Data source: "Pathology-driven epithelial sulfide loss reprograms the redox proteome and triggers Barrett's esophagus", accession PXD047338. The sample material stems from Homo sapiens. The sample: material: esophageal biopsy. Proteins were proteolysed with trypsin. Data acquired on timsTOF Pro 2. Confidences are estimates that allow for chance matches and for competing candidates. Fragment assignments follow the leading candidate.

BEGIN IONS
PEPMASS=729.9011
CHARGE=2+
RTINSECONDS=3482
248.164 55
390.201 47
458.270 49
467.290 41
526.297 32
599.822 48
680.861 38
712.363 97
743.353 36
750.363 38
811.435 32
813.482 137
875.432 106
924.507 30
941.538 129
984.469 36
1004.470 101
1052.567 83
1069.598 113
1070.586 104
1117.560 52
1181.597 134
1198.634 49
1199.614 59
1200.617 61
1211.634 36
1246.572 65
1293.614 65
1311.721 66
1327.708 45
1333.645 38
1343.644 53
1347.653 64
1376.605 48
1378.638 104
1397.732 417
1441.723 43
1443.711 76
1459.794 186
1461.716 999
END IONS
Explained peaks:
ion	m/z
y7	813.48
y8	941.54
y9	1069.60
y10	1198.63
y10^2	599.82
y11	1311.72
b3	390.20
b10	1211.63
y8-NH3	924.51
y9-NH3	1052.57
y9-H2O^2	526.30
Interpretation: FLEQQNKVLE(-18.01)TK, fair; FLEQQNKVLET(-18.01)K, speculative
Measured neutral mass: 1457.788 Da